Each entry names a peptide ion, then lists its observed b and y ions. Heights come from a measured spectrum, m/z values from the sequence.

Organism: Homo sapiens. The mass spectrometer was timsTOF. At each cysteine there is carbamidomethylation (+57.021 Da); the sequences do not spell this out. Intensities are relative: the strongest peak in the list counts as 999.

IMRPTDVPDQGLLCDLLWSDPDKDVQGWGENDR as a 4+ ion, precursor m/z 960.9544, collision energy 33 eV
290.146 | 273 (y2)
388.670 | 387 (y6(2+))
401.233 | 176 (b3)
404.189 | 125 (y3)
407.218 | 324 (b7(2+))
417.180 | 154 (y7(2+))
455.744 | 310 (b8(2+))
481.210 | 447 (y8(2+))
533.231 | 464 (y4)
577.287 | 356 (b10(2+))
588.257 | 381 (y10(2+))
590.253 | 902 (y5)
599.333 | 154 (b5)
605.798 | 649 (b11(2+))
652.305 | 288 (y11(2+))
662.340 | 729 (b12(2+))
709.818 | 273 (y12(2+))
714.360 | 288 (b6)
718.882 | 171 (b13(2+))
758.345 | 171 (y13(2+))
776.332 | 430 (y6)
798.897 | 330 (b14(2+))
813.429 | 663 (b7)
815.858 | 638 (y14(2+))
833.354 | 990 (y7)
856.411 | 726 (b15(2+))
859.374 | 999 (y15(2+))
912.953 | 319 (b16(2+))
952.414 | 381 (y16(2+))
961.412 | 558 (y8)
969.495 | 404 (b17(2+))
1008.956 | 196 (y17(2+))
1025.508 | 131 (b9)
1060.481 | 202 (y9)
1062.534 | 191 (b18(2+))
1065.498 | 239 (y18(2+))
1106.050 | 404 (b19(2+))
1123.011 | 399 (y19(2+))
1153.567 | 208 (b10)
1163.564 | 213 (b20(2+))
1203.027 | 322 (y20(2+))
1210.589 | 137 (b11)
1259.569 | 222 (y21(2+))
1316.111 | 159 (y22(2+))
1323.673 | 97 (b12)
1344.622 | 430 (y23(2+))
1391.165 | 117 (b24(2+))
1408.651 | 137 (y24(2+))
1436.757 | 128 (b13)
1440.699 | 230 (b25(2+))
1504.728 | 208 (b26(2+))
1514.691 | 273 (y26(2+))
1515.682 | 239 (y13)
1533.239 | 196 (b27(2+))

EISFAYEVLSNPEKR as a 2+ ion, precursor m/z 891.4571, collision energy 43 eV
243.134 | 692 (b2)
303.214 | 371 (y2)
432.257 | 292 (y3)
477.234 | 460 (b4)
529.309 | 519 (y4)
548.271 | 761 (b5)
643.352 | 999 (y5)
711.335 | 287 (b6)
730.384 | 480 (y6)
840.377 | 158 (b7)
843.468 | 747 (y7)
939.446 | 420 (b8)
942.537 | 282 (y8)
1052.530 | 430 (b9)
1071.579 | 727 (y9)
1139.562 | 237 (b10)
1234.643 | 722 (y10)
1305.680 | 944 (y11)
1452.748 | 163 (y12)
1539.780 | 153 (y13)

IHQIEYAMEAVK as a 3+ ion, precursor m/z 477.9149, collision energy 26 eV
246.181 | 246 (y2)
379.209 | 748 (b3)
406.205 | 502 (y7(2+))
446.261 | 999 (y4)
492.293 | 328 (b4)
577.301 | 376 (y5)
621.336 | 415 (b5)
648.339 | 999 (y6)
784.399 | 251 (b6)
811.402 | 627 (y7)
855.436 | 285 (b7)

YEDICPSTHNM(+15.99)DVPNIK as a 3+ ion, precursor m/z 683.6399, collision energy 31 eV
260.197 | 205 (y2)
293.113 | 757 (b2)
408.140 | 719 (b3)
471.293 | 314 (y4)
521.224 | 247 (b4)
542.266 | 461 (y9(2+))
552.227 | 138 (b9(2+))
570.361 | 385 (y5)
592.790 | 476 (y10(2+))
636.306 | 423 (y11(2+))
681.255 | 319 (b5)
684.832 | 309 (y12(2+))
685.388 | 181 (y6)
764.848 | 999 (y13(2+))
789.814 | 323 (b13(2+))
821.390 | 342 (y14(2+))
832.423 | 262 (y7)
865.340 | 276 (b7)
878.903 | 699 (y15(2+))
943.425 | 338 (y16(2+))
946.466 | 214 (y8)
1083.525 | 166 (y9)
1184.573 | 209 (y10)
1271.605 | 309 (y11)
1368.658 | 247 (y12)

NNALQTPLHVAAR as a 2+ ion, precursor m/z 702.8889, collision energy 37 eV
229.093 | 179 (b2)
300.130 | 999 (b3)
317.193 | 375 (y3)
413.214 | 635 (b4)
416.262 | 315 (y4)
541.273 | 217 (b5)
553.320 | 407 (y5)
642.321 | 330 (b6)
666.405 | 81 (y6)
739.373 | 396 (b7)
763.457 | 845 (y7)
864.505 | 789 (y8)
989.516 | 235 (b9)
992.564 | 529 (y9)
1088.585 | 256 (b10)
1105.648 | 133 (y10)
1159.622 | 277 (b11)
1176.685 | 186 (y11)

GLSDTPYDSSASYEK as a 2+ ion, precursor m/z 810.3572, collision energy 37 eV
258.145 | 440 (b3)
276.155 | 478 (y2)
373.172 | 250 (b4)
439.219 | 375 (y3)
474.219 | 999 (b5)
526.251 | 559 (y4)
571.272 | 771 (b6)
597.288 | 304 (y5)
684.320 | 521 (y6)
734.336 | 277 (b7)
771.352 | 662 (y7)
849.362 | 375 (b8)
886.379 | 364 (y8)
936.395 | 326 (b9)
1049.442 | 179 (y9)
1094.464 | 461 (b11)
1146.495 | 174 (y10)
1181.496 | 293 (b12)
1247.543 | 266 (y11)
1362.570 | 407 (y12)
1449.602 | 315 (y13)

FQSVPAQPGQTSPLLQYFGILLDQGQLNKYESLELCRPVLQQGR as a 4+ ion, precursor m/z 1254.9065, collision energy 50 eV
276.134 | 338 (b2)
363.166 | 860 (b3)
462.235 | 561 (b4)
630.325 | 438 (b6)
758.383 | 999 (b7)
1372.711 | 522 (y23(2+))
1429.253 | 323 (y24(2+))

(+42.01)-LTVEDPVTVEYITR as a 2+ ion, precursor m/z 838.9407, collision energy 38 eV
257.150 | 629 (b2)
356.218 | 866 (b3)
389.251 | 274 (y3)
485.261 | 511 (b4)
552.314 | 385 (y4)
600.288 | 955 (b5)
681.357 | 999 (y5)
697.340 | 459 (b6)
780.425 | 592 (y6)
796.409 | 466 (b7)
881.473 | 348 (y7)
897.456 | 488 (b8)
980.541 | 836 (y8)
1077.594 | 851 (y9)
1192.621 | 281 (y10)
1288.631 | 259 (b11)
1321.663 | 511 (y11)
1420.732 | 274 (y12)